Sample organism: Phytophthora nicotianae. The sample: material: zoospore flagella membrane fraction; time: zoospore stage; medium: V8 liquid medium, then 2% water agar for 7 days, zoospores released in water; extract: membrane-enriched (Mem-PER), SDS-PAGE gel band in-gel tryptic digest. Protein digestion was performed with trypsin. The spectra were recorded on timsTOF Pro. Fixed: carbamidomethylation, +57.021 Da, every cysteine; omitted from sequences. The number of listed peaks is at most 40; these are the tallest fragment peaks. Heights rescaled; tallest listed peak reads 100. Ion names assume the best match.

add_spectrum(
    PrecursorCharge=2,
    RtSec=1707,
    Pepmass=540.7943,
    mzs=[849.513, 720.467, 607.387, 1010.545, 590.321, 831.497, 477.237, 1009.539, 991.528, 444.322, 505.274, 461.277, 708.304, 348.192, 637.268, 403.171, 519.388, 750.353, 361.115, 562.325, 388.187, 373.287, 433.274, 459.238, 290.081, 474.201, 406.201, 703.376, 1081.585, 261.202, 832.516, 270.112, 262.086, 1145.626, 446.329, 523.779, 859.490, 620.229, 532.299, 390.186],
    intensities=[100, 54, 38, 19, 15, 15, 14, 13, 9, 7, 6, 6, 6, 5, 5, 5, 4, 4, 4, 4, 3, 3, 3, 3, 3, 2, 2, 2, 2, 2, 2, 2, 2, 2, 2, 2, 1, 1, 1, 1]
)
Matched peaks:
- 849.513: y7
- 720.467: y6
- 607.387: y5
- 831.497: y7-18
- 477.237: internal ELYA
- 1009.539: y8
- 991.528: y8-18
- 444.322: y4
- 505.274: y8^2
- 461.277: internal LYAI
- 708.304: b6
- 348.192: internal LYA
- 637.268: b5
- 361.115: b3
- 388.187: internal ELY-18
- 373.287: y3
- 290.081: internal CE
- 474.201: b4
- 406.201: internal ELY
- 262.086: internal CE-28
Candidate sequences:
  ACELYAIIK [99%]
Modified residues: only the fixed ones
Formula: C49H81N11O14S
Calculated mass: 1079.5685 Da
Precursor mass error: +5.1 ppm
Intensity explained: 80%
Source protein: Lipase (AM587_10003767, W2GWB4)
Species: Phytophthora nicotianae
Precursor neutral mass: 1079.574 Da